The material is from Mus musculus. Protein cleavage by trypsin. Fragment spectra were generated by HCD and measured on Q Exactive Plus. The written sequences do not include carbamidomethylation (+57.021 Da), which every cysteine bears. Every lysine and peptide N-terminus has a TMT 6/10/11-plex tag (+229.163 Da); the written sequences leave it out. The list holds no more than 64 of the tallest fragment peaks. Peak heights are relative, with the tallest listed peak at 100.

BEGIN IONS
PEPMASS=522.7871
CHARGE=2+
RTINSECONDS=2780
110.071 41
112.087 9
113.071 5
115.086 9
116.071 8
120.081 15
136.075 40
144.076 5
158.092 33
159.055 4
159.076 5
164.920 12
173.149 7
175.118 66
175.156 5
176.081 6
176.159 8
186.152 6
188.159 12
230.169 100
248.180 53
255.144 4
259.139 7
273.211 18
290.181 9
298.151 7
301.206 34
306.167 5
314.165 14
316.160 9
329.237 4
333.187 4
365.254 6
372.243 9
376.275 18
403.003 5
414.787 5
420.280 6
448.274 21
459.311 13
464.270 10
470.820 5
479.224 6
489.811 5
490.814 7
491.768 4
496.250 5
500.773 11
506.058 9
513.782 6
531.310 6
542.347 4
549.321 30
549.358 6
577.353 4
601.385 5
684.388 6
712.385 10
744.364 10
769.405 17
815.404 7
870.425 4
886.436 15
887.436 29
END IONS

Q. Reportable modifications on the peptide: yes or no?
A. Modifications to report: none.

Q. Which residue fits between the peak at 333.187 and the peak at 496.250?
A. Peak-to-peak difference 163.063; matches tyrosine (Y), residue mass 163.063.

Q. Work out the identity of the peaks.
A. 175.118 = y1 | 333.187 = y3 | 496.250 = y4 | 744.364 = y6 | 301.206 = b1 | 448.274 = b2 | 549.321 = b3 | 712.385 = b4 | 769.405 = b5 | 158.092 = y1-NH3 | 259.139 = y2-NH3 | 316.160 = y3-NH3 | 479.224 = y4-NH3 | 531.310 = b3-H2O | 273.211 = a1 | 420.280 = a2 | 684.388 = a4 | 513.782 = precursor-H2O²⁺ | 112.087 = imm(R-NH3) | 120.081 = imm(F) | 136.075 = imm(Y) | 230.169 = tag ion

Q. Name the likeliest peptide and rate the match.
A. AFTYGTR
Chance of being right: 99%

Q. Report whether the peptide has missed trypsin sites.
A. No, none.

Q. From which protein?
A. Anoctamin-10 (Ano10, Q8BH79), residues 99 to 105.